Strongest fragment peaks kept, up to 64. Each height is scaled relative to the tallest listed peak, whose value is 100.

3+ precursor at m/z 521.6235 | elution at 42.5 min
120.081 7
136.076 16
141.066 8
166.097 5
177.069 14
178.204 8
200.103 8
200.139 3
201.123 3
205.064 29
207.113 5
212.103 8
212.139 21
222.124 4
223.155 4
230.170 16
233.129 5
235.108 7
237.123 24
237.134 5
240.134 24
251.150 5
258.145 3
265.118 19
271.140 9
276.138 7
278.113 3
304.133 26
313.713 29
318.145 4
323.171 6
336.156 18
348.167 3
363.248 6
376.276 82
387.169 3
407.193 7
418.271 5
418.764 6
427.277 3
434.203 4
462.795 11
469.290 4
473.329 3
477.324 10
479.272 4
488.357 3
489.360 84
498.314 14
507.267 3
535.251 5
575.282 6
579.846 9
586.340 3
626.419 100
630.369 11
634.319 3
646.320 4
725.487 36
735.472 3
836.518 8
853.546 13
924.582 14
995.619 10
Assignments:
mz,ion
136.076,imm. Y
141.066,b2-CH4SO
177.069,a2
200.103,int AQ
201.123,int VT
205.064,b2
207.113,int YA-CO
223.155,int HL-CO
230.170,tag ion
235.108,int YA
237.123,int TY-CO
237.134,int VH
240.134,b3-CH4SO
251.150,int HL
258.145,int GVT
265.118,int TY
271.140,int AAQ
276.138,a3
304.133,b3
313.713,y3²⁺
318.145,int TYA-H2O
336.156,int TYA
363.248,y4²⁺
376.276,y1
387.169,b4-H2O
407.193,int TYAA
418.764,y5-NH3²⁺
427.277,y5²⁺
434.203,int YAAQ
462.795,y6²⁺
489.360,y2
498.314,y7²⁺
575.282,b6-CH4SO
579.846,y8²⁺
626.419,y3
630.369,y9²⁺
646.320,b7-CH4SO
725.487,y4
836.518,y5-NH3
853.546,y5
924.582,y6
995.619,y7
Possible peptides:
  M[+15.9949]GVTYAAQVHLK[+229.1629] (high, 99%)
Mods: oxidation on M1 and a TMT 6/10/11-plex tag on K12; Molecular formula: C67[13C]4H116N17[15N]O19S; Precursor mass error: -0.2 ppm; Intensity explained: 86%; Backbone bonds with an ion: 10 of 11; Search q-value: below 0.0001; Species: Mus musculus

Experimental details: Taxonomy: Mus musculus. Conditions of this sample: run type: fraction series; material: liver; genotype: Hlcs floxed; time: 24 h fasted; tmt mix: eGFP-injected control and iCre-injected Hlcs liver knockout; fraction: 14. Enzymatic digestion was performed using trypsin. The peptide ions were fragmented by HCD; the mass spectrometer was Orbitrap Fusion Lumos.